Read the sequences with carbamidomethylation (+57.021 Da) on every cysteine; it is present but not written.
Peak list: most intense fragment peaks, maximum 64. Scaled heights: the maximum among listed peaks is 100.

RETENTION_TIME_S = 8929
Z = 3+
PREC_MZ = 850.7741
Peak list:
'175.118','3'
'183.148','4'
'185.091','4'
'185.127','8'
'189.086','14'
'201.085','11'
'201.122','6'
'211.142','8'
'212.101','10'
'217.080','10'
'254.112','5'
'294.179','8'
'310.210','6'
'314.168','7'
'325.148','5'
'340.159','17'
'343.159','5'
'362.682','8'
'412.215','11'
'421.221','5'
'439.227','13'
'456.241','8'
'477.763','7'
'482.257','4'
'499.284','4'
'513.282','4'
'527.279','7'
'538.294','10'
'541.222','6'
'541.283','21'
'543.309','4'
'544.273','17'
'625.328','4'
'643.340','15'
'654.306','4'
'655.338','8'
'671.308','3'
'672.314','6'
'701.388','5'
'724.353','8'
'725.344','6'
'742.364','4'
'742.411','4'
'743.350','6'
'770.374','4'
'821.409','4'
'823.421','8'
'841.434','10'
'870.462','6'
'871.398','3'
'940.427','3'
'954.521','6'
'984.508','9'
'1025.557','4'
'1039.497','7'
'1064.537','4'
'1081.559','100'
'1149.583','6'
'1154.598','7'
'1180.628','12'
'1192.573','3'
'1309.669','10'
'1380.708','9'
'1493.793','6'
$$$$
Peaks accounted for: 294.179: y2, 544.273: y4, 643.340: y5, 742.411: y6, 870.462: y7, 984.508: y8, 1081.559: y9, 541.283: y9++, 1180.628: y10, 1309.669: y11, 655.338: y11++, 1380.708: y12, 1493.793: y13, 217.080: b2, 672.314: b7, 743.350: b8, 625.328: y5-H2O, 1064.537: y9-NH3, 541.222: b6-H2O, 654.306: b7-H2O, 725.344: b8-H2O, 940.427: b10-H2O, 1039.497: b11-H2O, 189.086: a2, 185.091: internal PS, 185.127: internal AL, 201.085: internal AE, 212.101: internal PN, 314.168: internal LAE, 340.159: internal PNQ, 343.159: internal PSSA, 439.227: internal VPNQ, 456.241: internal PSSAL, 527.279: internal PSSALA, 538.294: internal PNQVV
Proposed sequence: DTPSSALAQSVLAEVPNQVVSYFK
Assignment confidence: 99%
Chemical formula: C114H180N28O38
Monoisotopic mass: 2549.3013 Da
Precursor error: -0.3 ppm
Intensity explained: 71%
From protein: Copine-3 (CPNE1, A0A671YCU1)
Residues: 492-515
Protein's organism: Sparus aurata
Order not fixed by the main ion series: D1-T2, P3-L7, Q9-V11, S21-Y22, F23-K24

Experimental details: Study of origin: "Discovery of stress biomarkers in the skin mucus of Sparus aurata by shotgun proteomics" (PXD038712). Sample from Sparus aurata. Conditions of this sample: material: skin mucus; treatment: repeated net-handling. Peptides were generated by digestion with trypsin. Note that the instrument was Q Exactive.